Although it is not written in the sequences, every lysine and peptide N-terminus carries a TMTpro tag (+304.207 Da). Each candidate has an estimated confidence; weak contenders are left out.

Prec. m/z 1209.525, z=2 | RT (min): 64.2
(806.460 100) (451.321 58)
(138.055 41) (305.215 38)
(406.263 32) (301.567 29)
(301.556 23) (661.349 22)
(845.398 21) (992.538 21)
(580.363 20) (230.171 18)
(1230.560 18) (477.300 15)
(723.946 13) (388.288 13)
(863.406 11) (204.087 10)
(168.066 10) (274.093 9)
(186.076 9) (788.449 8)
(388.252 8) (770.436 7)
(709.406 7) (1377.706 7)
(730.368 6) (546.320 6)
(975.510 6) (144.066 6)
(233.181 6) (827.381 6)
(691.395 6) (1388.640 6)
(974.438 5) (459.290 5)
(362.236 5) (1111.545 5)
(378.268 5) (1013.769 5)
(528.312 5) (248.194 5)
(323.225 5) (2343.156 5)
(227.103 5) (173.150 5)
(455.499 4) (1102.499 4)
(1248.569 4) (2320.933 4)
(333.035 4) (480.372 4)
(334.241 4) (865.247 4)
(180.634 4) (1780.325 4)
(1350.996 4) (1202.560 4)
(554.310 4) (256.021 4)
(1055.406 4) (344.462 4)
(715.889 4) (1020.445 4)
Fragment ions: y1 (451.321); y2 (580.363); y3 (709.406); y4 (806.460); y5 (992.538); y8 (1377.706); b1 (406.263); b2 (477.300); y3-H2O (691.395); y4-H2O (788.449); y5-NH3 (975.510); b2-H2O (459.290); b3-H3PO4 (546.320); b4-H3PO4 (661.349); a1 (378.268); int PE (227.103); cleaved tag (305.215)
Assignment: TAS[Phospho]DS[Phospho]DEQQWPEEK - almost certain, 99%
Formula: C84[13C]14H152N20[15N]4O42P2
Calculated monoisotopic mass: 2417.0322 Da
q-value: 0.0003
Protein's organism: Mus musculus
Observed mass: 2417.035 Da
Order not shown by the fragments: S3-D6, E7-Q9

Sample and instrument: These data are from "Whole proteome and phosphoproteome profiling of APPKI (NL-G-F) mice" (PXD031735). Sample source (organism): Mus musculus. The sample: material: brain. Proteolysis was carried out with trypsin. The measurements used Q Exactive HF as the mass spectrometer and HCD for fragmentation.